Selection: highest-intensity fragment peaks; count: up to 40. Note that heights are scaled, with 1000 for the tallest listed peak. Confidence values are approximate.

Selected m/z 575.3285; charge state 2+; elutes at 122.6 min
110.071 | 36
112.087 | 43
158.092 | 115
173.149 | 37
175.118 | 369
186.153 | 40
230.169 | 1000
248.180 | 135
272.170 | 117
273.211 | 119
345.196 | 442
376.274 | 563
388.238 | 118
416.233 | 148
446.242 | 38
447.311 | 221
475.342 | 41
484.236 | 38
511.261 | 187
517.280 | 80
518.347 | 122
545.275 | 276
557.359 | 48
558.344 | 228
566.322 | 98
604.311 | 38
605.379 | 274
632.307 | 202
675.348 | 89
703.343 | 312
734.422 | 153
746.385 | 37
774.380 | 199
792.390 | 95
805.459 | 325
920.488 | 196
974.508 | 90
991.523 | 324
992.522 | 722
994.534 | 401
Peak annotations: 376.274 (y1 +K[+229.1629]), 447.311 (y2 +A), 518.347 (y3 +A), 605.379 (y4 +S), 734.422 (y5 +E), 805.459 (y6 +A), 345.196 (b1 +[+229.1629]-D), 416.233 (b2 +A), 545.275 (b3 +E), 632.307 (b4 +S), 703.343 (b5 +A), 774.380 (b6 +A), 388.238 (a2), 517.280 (a3), 604.311 (a4), 675.348 (a5), 746.385 (a6), 566.322 (p-H2O 2+), 230.169 (whole tag)
Top hit: [+229.1629]-DAESAAK[+229.1629] [almost certain]
Elemental formula: C43[13C]8H86N10[15N]2O17 | Calculated monoisotopic mass: 1148.6443 Da | Share of listed intensity explained: 58% | Residues the ladder does not order: none

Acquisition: The sample was sourced from Chlamydomonas reinhardtii. The sample: method: TMT 6-plex, Q Exactive Plus. Digestion was done with trypsin. Fragmentation was carried out by HCD.